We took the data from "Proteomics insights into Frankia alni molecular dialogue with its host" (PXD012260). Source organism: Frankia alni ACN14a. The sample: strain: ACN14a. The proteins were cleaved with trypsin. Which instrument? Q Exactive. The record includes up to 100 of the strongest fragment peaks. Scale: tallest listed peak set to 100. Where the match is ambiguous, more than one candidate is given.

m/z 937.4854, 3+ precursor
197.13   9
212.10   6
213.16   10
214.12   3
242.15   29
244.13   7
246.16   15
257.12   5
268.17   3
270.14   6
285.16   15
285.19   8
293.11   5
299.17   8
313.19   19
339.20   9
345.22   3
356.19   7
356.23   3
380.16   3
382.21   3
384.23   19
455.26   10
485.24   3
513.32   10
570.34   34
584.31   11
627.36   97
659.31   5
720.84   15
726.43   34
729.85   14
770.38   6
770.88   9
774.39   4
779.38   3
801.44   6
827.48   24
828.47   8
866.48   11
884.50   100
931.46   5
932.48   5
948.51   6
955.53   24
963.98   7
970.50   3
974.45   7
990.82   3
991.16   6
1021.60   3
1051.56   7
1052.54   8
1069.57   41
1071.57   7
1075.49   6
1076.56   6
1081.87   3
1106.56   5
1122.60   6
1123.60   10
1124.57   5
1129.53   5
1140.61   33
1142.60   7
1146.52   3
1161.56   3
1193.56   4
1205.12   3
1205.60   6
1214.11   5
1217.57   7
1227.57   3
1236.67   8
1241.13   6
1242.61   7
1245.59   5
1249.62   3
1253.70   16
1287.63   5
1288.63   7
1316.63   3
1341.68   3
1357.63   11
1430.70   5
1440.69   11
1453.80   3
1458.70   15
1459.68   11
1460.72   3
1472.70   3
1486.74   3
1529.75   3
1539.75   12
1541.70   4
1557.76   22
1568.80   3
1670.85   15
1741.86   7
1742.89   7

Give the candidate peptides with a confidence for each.
AAVAAAESTYGHLDTVIANAGTVGGPAVAR - almost certain, 99%

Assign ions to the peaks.
212.10 -> GGP internal | 213.16 -> VI internal | 214.12 -> AAA internal | 242.15 -> b3 | 246.16 -> y2 | 257.12 -> ANA internal | 268.17 -> PAV internal | 285.19 -> a4 | 299.17 -> IAN internal | 313.19 -> b4 | 339.20 -> PAVA internal | 345.22 -> y3 | 384.23 -> b5 | 455.26 -> b6 | 570.34 -> y6 | 584.31 -> b7 | 627.36 -> y7 | 720.84 -> b15-H2O^2 | 726.43 -> y8 | 729.85 -> b15^2 | 770.38 -> b16-H2O^2 | 770.88 -> b16-H2O^2 iso1 | 779.38 -> b16^2 | 827.48 -> y9 | 866.48 -> y10-H2O | 884.50 -> y10 | 955.53 -> y11 | 963.98 -> b20^2 | 974.45 -> b11-H2O | 1051.56 -> y12-H2O | 1052.54 -> y12-NH3 | 1069.57 -> y12 | 1122.60 -> y13-H2O | 1123.60 -> y13-NH3 | 1129.53 -> b12 | 1140.61 -> y13 | 1205.12 -> y25-H2O^2 | 1205.60 -> y25-NH3^2 | 1214.11 -> y25^2 | 1236.67 -> y14-NH3 | 1241.13 -> y26-NH3^2 | 1242.61 -> b13 | 1249.62 -> y26^2 | 1253.70 -> y14 | 1357.63 -> b14 | 1430.70 -> a15 | 1440.69 -> b15-H2O | 1453.80 -> y16 | 1458.70 -> b15 | 1539.75 -> b16-H2O | 1557.76 -> b16 | 1670.85 -> b17 | 1741.86 -> b18

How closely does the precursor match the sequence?
The m/z should be 937.4859 in theory, so the error is -0.5 ppm.

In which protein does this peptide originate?
Uncharacterized protein (FRAAL3059, Q0RLA2), residues 47 to 76.